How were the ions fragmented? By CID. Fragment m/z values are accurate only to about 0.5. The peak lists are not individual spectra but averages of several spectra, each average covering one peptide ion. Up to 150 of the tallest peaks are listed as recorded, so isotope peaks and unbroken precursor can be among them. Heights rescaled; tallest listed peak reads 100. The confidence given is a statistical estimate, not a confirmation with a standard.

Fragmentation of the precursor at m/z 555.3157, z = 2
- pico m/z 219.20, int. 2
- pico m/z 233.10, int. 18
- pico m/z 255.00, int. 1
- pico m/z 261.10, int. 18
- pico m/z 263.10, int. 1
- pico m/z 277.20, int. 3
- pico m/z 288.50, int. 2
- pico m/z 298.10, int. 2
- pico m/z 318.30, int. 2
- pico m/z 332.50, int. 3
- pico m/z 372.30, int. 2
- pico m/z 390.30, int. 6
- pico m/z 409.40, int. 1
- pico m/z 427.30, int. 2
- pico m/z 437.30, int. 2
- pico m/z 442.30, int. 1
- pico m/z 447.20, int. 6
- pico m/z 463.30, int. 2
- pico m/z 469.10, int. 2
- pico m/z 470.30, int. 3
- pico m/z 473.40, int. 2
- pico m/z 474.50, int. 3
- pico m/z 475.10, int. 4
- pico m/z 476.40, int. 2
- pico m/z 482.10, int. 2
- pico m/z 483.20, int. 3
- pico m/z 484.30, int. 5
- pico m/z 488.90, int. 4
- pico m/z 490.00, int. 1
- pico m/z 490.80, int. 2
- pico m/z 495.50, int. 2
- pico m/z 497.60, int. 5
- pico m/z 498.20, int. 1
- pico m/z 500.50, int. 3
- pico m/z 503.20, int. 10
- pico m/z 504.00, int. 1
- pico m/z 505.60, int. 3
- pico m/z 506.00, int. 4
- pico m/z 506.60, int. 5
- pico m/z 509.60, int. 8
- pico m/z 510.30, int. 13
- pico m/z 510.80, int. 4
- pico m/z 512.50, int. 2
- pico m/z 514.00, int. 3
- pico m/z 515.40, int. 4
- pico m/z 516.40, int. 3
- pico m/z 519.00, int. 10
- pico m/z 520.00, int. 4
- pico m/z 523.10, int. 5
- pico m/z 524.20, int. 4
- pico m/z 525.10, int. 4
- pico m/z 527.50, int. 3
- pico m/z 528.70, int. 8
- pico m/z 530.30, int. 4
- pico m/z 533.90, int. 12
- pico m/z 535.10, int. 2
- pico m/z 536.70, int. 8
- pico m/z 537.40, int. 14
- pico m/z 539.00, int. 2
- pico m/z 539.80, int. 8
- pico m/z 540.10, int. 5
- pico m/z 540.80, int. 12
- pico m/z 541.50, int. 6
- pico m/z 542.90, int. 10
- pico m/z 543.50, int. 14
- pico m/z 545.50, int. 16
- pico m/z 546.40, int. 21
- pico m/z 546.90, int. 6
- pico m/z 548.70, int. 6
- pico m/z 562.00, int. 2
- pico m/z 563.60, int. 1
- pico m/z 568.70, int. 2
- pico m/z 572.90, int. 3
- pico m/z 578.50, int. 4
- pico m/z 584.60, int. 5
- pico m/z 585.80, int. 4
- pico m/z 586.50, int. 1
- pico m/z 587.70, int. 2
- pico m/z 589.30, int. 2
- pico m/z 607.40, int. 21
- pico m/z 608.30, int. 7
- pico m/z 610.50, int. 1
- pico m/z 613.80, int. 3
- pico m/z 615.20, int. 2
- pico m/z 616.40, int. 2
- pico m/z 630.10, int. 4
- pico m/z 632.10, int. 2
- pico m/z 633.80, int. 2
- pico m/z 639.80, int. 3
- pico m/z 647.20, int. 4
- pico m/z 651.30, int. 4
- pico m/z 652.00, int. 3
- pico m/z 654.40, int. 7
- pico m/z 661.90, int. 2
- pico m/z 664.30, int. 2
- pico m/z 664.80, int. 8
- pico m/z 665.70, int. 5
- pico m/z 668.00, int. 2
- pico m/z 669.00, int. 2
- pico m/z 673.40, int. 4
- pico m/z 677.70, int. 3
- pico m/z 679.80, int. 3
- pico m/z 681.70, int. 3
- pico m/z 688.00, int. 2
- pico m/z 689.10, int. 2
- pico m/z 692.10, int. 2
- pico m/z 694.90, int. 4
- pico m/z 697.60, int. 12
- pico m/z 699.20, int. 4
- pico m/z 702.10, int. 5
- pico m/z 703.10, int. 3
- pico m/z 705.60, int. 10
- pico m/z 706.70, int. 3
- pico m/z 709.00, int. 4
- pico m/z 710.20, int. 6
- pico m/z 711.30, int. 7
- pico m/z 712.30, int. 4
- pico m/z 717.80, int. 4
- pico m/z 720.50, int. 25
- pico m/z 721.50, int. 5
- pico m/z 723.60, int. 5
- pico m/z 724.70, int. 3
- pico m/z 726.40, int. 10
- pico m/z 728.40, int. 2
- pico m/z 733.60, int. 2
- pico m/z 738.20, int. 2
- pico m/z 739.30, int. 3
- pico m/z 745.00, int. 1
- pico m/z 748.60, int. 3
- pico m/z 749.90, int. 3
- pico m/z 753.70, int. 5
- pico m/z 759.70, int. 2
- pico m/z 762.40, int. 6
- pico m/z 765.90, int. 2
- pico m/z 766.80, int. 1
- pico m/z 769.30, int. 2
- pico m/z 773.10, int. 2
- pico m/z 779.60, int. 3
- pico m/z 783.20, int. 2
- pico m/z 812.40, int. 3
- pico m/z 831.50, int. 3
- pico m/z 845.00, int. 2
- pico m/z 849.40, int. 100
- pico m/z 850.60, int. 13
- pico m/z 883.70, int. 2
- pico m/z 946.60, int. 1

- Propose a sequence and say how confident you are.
  FIELPYTVK - 95%

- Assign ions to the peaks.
  233.10 a2 | 261.10 b2 | 390.30 b3 | 503.20 b4 | 510.30 y4 | 546.40 precursor-H2O^2+ | 607.40 y5 | 608.30 y5 iso1 | 720.50 y6 | 721.50 y6 iso1 | 849.40 y7 | 850.60 y7 iso1

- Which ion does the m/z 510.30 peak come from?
  The ion y4 gives the peak at m/z 510.30; it corresponds to the last 4 residues (YTVK), charge 1+.